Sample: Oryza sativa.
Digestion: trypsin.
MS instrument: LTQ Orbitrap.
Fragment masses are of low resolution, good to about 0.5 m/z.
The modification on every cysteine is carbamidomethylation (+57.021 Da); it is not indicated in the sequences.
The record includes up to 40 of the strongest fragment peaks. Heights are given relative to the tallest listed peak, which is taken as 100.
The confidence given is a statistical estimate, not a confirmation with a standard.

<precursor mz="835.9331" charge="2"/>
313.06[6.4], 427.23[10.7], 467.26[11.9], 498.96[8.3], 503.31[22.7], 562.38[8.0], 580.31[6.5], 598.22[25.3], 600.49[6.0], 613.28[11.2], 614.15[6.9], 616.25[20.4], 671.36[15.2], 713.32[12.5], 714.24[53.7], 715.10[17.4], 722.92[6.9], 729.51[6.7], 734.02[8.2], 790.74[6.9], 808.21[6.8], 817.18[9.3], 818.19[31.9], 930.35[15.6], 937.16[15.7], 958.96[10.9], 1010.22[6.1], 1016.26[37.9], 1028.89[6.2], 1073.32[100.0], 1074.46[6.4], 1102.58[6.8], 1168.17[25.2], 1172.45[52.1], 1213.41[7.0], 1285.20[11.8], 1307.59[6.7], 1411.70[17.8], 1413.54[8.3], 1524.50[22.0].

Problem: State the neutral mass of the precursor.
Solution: The expression (m/z − 1.00728) × 2 evaluates to 1669.852 Da.

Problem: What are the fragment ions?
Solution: 498.96 = b6; 503.31 = y4; 580.31 = b7-H2O; 598.22 = b7; 616.25 = y5; 729.51 = y6; 1016.26 = y9; 1073.32 = y10; 1074.46 = y10 isotope; 1168.17 = b13; 1172.45 = y11; 1285.20 = y12; 1411.70 = b15; 1524.50 = b16

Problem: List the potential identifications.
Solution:
1) AAGADIVGGDDLIDQIK	99%

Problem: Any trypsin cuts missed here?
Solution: Missed cleavages: none.

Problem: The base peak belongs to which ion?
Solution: The signal at m/z 1073.32 is annotated y10: the last 10 residues (GGDDLIDQIK), charge 1+.